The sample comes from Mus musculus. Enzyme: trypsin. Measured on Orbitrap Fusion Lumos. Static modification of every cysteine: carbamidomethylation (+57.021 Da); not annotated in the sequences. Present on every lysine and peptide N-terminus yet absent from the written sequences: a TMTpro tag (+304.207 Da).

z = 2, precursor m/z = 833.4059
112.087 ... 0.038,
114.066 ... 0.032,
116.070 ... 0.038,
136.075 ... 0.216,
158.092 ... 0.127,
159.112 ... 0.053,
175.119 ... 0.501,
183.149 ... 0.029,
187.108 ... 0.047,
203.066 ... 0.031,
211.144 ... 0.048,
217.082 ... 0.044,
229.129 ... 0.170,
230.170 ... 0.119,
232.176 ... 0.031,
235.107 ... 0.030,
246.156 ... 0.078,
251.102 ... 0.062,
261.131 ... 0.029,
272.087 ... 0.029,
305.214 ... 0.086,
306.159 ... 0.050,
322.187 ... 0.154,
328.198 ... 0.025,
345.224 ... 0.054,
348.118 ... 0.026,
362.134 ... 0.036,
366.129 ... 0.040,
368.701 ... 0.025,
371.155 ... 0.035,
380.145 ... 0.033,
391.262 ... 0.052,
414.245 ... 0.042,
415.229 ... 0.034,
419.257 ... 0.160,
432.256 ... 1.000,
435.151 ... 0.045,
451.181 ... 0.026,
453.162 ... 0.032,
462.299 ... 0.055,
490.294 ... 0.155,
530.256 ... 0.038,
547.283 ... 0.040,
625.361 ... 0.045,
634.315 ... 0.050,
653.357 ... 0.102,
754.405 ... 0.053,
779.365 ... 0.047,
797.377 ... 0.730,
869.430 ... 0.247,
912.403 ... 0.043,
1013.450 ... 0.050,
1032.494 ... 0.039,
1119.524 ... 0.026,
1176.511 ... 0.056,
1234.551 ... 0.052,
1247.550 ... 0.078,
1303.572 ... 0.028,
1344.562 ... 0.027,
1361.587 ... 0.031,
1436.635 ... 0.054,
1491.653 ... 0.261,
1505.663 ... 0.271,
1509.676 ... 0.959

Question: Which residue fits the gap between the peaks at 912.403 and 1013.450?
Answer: Gap 101.047: threonine (T), residue mass 101.048.

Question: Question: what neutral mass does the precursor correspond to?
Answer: Take the m/z, subtract 1.00728, multiply what remains by 2, and you get 1664.797 Da.

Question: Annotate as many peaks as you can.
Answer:
112.087	immonium R-NH3
136.075	immonium Y
158.092	y1-NH3
159.112	internal SV-CO
175.119	y1
187.108	internal SV
203.066	internal SD
217.082	internal TD
229.129	y2-NH3
235.107	internal AY
246.156	y2
251.102	internal YS
305.214	intact tag
328.198	y3-NH3
345.224	y3
348.118	internal DYS-H2O
362.134	internal YTD-H2O
366.129	internal DYS
380.145	internal YTD
391.262	a1
414.245	y4-H2O
415.229	y4-NH3
419.257	b1
432.256	y4
451.181	internal AYTD
453.162	internal YSDS
462.299	a2
490.294	b2
530.256	y5-NH3
547.283	y5
625.361	a3
634.315	y6
653.357	b3
754.405	b4
779.365	y7-H2O
797.377	y7
869.430	b5
912.403	y8
1013.450	y9
1032.494	b6
1119.524	b7
1176.511	y10
1234.551	b8
1247.550	y11
1303.572	b9-H2O

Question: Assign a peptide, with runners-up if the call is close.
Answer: NAYTDYSDSVAR, confident